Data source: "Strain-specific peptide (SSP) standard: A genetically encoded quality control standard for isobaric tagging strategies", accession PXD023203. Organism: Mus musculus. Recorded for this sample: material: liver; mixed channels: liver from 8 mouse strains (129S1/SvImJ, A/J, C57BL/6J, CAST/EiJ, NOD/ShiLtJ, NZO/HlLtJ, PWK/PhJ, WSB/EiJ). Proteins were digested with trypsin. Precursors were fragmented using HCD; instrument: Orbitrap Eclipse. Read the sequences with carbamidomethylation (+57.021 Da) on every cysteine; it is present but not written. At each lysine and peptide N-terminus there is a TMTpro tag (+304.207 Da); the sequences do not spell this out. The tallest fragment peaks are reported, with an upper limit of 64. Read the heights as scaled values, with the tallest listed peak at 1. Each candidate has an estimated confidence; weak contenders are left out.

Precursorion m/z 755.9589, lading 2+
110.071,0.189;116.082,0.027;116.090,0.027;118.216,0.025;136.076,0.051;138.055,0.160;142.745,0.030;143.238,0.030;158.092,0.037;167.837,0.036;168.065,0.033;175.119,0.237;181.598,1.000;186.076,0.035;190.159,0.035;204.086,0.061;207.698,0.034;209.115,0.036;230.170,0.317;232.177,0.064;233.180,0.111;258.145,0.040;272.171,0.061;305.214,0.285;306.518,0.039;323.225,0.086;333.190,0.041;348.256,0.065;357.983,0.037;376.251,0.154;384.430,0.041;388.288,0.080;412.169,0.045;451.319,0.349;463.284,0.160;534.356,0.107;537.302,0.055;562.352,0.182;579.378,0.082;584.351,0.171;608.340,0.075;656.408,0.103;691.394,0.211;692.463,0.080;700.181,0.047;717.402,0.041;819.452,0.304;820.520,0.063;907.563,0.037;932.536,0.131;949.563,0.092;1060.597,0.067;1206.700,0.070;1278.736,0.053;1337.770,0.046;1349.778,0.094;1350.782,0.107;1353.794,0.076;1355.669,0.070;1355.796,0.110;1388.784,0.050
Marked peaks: 305.214 [tag ion] | 348.256 [a1] | 376.251 [b1] | 451.319 [y1] | 463.284 [b2] | 534.356 [a3] | 562.352 [b3] | 579.378 [y2] | 691.394 [b4] | 692.463 [y3] | 819.452 [b5] | 820.520 [y4] | 932.536 [b6] | 949.563 [y5] | 1060.597 [b7]
Potential peptides:
* ASVEQLQK (confidence 99%)
Molecular formula: C54[13C]14H117N13[15N]4O20 | Theoretical neutral mass: 1509.9012 Da | Error: +1.4 ppm | Intensity explained: 35% | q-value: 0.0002 | From protein: Peptide-N(4)-(N-acetyl-beta-glucosaminyl)asparagine amidase (Ngly1, Q9JI78) | Position in protein: 93-100 | Residues the ladder does not order: none